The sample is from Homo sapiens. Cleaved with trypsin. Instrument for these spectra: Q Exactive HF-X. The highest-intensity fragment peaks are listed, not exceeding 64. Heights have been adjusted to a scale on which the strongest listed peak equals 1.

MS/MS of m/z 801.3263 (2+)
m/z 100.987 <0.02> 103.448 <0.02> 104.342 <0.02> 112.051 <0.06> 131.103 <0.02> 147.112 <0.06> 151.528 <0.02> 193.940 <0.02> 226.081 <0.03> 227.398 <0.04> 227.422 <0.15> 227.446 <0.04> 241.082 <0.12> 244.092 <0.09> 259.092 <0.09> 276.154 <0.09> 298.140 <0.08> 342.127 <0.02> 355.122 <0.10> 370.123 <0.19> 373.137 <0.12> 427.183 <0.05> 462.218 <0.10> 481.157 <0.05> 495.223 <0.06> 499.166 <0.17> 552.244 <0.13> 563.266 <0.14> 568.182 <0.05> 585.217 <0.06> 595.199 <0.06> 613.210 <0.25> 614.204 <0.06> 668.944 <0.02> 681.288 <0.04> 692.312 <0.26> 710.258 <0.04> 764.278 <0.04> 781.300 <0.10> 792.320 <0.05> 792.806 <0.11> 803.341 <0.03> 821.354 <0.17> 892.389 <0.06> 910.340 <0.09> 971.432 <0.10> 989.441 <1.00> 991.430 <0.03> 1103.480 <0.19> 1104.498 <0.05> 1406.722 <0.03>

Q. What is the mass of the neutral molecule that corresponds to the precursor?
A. 1600.638 Da [(m/z − 1.00728) × 2].

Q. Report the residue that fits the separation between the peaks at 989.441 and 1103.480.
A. Delta = 114.039; match: asparagine (N) (residue mass 114.043).

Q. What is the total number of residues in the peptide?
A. 14 residues.

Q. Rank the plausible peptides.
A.
#1 [Gln->pyro-Glu]-QEEENPAEETGEEK [near certain]

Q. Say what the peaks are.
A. y9 (989.44), y6 (692.31), b5 (613.21), y10 (1103.48), b3 (370.12), b4 (499.17), y7 (821.35), y5 (563.27), y10++ (552.24), internal-EEN (373.14), b2 (241.08), p-NH3++ (792.81), internal-EEN-H2O (355.12), y4 (462.22), y9-H2O (971.43), b7 (781.30), y2 (276.15), internal-EN (244.09), internal-EE (259.09), b8 (910.34), internal-PAE (298.14), y9++ (495.22), y1 (147.11), y8 (892.39), b5-H2O (595.20), a5 (585.22), b4-H2O (481.16), p-H2O++ (792.32), internal-PAEE (427.18), b6 (710.26), b7-NH3 (764.28), y12++ (681.29), y7-H2O (803.34), internal-EN-H2O (226.08), a3 (342.13)

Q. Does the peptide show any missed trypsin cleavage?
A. Count: 0.

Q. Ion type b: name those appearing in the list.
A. b2, b3, b4, b5, b6, b7 and b8.

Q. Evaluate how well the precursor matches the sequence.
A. Computed m/z 801.3261, giving +0.2 ppm error.